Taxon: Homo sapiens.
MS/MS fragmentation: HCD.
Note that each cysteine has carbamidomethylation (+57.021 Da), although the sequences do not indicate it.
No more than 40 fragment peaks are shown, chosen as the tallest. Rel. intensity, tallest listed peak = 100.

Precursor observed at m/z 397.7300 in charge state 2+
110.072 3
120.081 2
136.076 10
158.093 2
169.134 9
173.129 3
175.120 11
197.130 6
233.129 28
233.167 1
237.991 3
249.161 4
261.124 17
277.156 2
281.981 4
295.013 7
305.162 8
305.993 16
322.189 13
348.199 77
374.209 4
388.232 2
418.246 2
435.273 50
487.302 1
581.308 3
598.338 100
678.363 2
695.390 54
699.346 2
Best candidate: VPYIFR
Posterior probability: 90%
Close rivals: n/a
Chemical formula: C40H59N9O8; Precursor mass error: -4.0 ppm; Stretches of unproven order: none
Marked peaks:
* 175.120 = y1
* 322.189 = y2
* 435.273 = y3
* 598.338 = y4
* 695.390 = y5
* 348.199 = y5^2+
* 197.130 = b2
* 158.093 = y1-17
* 305.162 = y2-17
* 418.246 = y3-17
* 581.308 = y4-17
* 678.363 = y5-17
* 169.134 = a2
* 233.129 = int(PY-28)
* 249.161 = int(YI-28)
* 261.124 = int(PY)
* 277.156 = int(YI)
* 374.209 = int(PYI)
* 120.081 = Imm-F
* 136.076 = Imm-Y